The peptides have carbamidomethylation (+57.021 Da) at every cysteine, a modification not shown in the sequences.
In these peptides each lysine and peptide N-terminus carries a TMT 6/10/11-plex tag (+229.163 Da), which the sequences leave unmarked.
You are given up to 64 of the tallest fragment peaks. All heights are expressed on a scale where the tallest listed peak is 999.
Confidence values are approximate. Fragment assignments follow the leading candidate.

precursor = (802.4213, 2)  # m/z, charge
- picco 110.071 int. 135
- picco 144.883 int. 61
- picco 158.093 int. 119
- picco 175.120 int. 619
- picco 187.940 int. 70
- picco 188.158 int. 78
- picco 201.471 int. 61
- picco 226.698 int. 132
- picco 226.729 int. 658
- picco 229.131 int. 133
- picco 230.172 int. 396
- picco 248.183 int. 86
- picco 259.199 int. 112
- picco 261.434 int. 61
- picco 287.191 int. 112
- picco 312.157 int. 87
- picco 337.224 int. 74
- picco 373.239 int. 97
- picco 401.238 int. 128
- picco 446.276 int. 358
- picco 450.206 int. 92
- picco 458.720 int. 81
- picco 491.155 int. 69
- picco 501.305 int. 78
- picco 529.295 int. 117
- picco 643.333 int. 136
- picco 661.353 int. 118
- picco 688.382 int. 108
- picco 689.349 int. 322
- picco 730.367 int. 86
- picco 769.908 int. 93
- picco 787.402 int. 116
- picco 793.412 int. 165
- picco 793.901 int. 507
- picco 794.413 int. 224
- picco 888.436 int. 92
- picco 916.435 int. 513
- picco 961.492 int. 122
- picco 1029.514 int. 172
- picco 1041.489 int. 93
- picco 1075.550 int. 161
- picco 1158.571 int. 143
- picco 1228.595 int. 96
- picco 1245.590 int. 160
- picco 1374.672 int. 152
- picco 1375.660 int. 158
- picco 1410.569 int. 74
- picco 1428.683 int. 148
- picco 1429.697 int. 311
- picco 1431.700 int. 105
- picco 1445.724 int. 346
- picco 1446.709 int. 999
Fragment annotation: y1-NH3 at 158.093, y1 at 175.120, y2-NH3 at 229.131, cleaved tag at 230.172, a1 at 259.199, b1 at 287.191, a2 at 373.239, b2 at 401.238, y4 at 446.276, a3 at 501.305, b3 at 529.295, b4 at 643.333, y6 at 688.382, b5 at 730.367, b6 at 787.402, prec-H2O++ at 793.412, prec-NH3++ at 793.901, prec-NH3++ 13C at 794.413, a7 at 888.436, b7 at 916.435, y9 at 961.492, b8 at 1029.514, y10 at 1075.550, b9 at 1158.571, b10-NH3 at 1228.595, b10 at 1245.590, b12 at 1429.697
Candidate: GNQNSGEIESLAR, 99%
Mods: only the fixed ones; Formula: C62[13C]4H111N20[15N]O25; Backbone bonds with an ion: 11 of 12; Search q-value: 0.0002; Protein: Cysteine proteinase inhibitor 3 (CYS3, Q41906); Taxon: Arabidopsis thaliana

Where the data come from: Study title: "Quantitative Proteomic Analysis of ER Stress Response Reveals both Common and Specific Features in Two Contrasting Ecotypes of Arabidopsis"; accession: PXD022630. Sample from Arabidopsis thaliana. The sample: material: whole seedlings. Proteolytic enzyme: trypsin. MS instrument: Q Exactive | fragmentation: HCD.